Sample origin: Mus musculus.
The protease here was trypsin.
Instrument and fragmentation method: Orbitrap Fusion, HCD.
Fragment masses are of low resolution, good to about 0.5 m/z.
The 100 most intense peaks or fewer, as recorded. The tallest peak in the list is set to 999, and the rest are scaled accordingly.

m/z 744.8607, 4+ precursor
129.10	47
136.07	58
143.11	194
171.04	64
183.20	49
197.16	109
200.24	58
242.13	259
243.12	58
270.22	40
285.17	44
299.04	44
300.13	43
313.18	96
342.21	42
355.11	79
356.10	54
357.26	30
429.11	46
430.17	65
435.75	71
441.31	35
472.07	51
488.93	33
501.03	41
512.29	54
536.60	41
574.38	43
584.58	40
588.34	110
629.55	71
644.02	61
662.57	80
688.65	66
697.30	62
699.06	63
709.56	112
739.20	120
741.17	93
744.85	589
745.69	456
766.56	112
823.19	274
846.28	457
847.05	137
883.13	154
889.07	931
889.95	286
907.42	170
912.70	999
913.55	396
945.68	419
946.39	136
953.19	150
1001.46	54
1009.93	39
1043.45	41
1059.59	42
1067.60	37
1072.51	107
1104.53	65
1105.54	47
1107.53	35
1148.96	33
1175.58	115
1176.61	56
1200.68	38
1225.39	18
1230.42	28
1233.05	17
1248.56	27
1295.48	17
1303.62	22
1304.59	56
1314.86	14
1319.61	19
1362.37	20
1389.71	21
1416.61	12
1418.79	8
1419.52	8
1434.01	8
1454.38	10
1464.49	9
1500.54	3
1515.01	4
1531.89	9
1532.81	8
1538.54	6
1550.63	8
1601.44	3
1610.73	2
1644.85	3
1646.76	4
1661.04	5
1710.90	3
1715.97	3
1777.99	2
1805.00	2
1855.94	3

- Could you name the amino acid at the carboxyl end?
  Lysine, symbol K.

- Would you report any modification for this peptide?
  None to report.

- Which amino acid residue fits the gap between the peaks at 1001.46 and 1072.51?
  A residue mass of 71.04, that of alanine (A), matches the observed gap of 71.05.

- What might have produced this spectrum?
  {"AAVAQASRDMAQMNDLQAQIEESNKEK": "99%"}

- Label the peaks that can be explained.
  y1-H2O at 129.10, b2 at 143.11, b3 at 242.13, a4 at 285.17, b4 at 313.18, b9^2 at 435.75, b5 at 441.31, y8^2 at 488.93, b6 at 512.29, y10^2 or y5-NH3 at 588.34, y13^2 at 766.56, y14^2 at 823.19, y22^3 at 846.28, y23-H2O^3 or y23-NH3^3 at 883.13, y15^2 at 889.07, y24^3 at 912.70, y25^3 at 945.68, y16^2 at 953.19, b10 at 1001.46, b11 at 1072.51, y9 at 1104.53, y9 13C at 1105.54, y10 at 1175.58, y10 13C at 1176.61, b12 at 1200.68, y11 at 1303.62

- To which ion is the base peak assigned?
  Assignment for m/z 912.70: y24^3, i.e. the last 24 residues (AQASRDMAQMNDLQAQIEESNKEK), charge 3+.

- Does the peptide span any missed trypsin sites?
  Count: 2. Location: after R8 and K25.

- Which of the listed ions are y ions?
  y8, y9, y10, y11, y13, y14, y15, y16, y22, y24 and y25.

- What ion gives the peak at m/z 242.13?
  The m/z 242.13 peak is b3, meaning the first 3 residues (AAV), charge 1+.